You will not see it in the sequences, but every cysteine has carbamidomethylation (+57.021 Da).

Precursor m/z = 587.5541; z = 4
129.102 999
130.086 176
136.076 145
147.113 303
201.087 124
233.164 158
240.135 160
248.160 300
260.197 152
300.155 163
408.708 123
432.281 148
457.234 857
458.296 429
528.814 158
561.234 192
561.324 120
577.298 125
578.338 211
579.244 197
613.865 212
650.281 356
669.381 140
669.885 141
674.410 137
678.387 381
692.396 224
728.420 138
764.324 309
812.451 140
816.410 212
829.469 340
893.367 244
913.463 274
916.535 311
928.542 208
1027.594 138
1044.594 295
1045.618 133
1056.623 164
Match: KM[Oxidation]DSTANEVEAVKVHSFPTLK [0.99]
Modified residues: oxidation on M2 | Theoretical neutral mass: 2346.1889 Da | Precursor mass error: -0.7 ppm | Explained intensity: 50% | From protein: Protein disulfide-isomerase (P4HB, P07237) | Species: Homo sapiens | Residues the ladder does not order: K1-T5, A11-V12, K13-H15, S16-F17, P18-T19
Annotation: 147.11: y1, 260.20: y2, 458.30: y4, 692.40: y6, 1056.62: y9, 528.81: y9++, 613.87: y11++, 678.39: y12++, 579.24: b5, 650.28: b6, 764.32: b7, 893.37: b8, 129.10: y1-H2O, 130.09: y1-NH3, 669.38: y12-H2O++, 201.09: int(EA), 300.16: int(VEA), 669.89: y12-H2O++ M+1

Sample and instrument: The biological source of the sample is Homo sapiens. Sample conditions: clinical group: histologically normal; time: fetal; material: gut; extract: basic reversed-phase peptide fractionation; method: basic reversed-phase fractionation, LTQ Orbitrap Elite; fraction: 12. The fragmentation method was HCD.